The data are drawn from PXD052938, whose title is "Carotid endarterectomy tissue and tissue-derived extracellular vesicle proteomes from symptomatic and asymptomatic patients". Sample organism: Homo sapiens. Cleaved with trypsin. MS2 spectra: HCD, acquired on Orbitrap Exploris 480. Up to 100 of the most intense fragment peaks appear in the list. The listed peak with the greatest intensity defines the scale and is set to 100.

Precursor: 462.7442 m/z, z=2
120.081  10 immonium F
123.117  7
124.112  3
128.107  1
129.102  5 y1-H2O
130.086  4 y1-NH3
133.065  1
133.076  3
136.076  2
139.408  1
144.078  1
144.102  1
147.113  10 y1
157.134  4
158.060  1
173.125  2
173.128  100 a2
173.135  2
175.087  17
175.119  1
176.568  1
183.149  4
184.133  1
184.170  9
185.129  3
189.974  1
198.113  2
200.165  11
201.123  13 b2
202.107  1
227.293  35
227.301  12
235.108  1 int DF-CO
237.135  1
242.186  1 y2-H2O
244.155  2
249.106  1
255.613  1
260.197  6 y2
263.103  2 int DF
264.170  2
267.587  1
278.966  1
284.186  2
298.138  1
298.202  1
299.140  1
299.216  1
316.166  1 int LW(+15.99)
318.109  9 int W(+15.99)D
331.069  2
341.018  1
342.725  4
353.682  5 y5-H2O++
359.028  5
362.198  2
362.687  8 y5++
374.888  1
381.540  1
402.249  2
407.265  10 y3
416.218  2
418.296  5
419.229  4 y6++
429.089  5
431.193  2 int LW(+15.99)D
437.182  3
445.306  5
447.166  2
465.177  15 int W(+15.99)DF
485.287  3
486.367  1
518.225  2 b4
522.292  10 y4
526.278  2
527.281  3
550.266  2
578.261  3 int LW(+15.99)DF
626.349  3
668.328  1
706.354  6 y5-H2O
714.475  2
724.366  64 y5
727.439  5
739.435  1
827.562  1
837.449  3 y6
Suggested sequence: SLW(+15.99)DFLK
Chance of being right: 90%
Formula: C45H65N9O12; Share of listed intensity explained: 58%; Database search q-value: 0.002; Taxon: Homo sapiens